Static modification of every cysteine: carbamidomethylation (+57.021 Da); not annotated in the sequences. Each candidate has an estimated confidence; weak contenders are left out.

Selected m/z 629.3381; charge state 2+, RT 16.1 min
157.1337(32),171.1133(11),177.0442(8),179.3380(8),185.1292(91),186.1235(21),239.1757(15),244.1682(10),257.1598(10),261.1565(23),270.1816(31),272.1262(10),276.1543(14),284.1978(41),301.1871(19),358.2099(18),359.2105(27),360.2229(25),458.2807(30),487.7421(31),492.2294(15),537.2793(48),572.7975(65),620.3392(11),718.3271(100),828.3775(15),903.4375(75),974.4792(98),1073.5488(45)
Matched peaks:
- 157.1337: a2
- 171.1133: int AV
- 185.1292: b2
- 186.1235: int GK
- 257.1598: int AGK
- 276.1543: y2
- 284.1978: b3
- 487.7421: y9++
- 492.2294: y4
- 537.2793: y10++
- 572.7975: y11++
- 620.3392: p-H2O++
- 718.3271: y6
- 903.4375: y8
- 974.4792: y9
- 1073.5488: y10
Possible identities:
1. IAVAGKPESEEK: 99%
Chemical formula: C54H92N14O20 | Precursor error: +0.3 ppm | Bonds covered: 7 of 11 | Protein: ATP phosphoribosyltransferase (hisG, O67543) | Residues: 91-102 | Measured neutral mass: 1256.662 Da

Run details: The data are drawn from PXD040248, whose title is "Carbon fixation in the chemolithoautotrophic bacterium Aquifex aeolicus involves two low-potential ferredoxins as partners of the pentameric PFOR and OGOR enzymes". This one is from Aquifex aeolicus. Protease for the digest: trypsin. Precursors were fragmented using HCD; instrument: Q Exactive.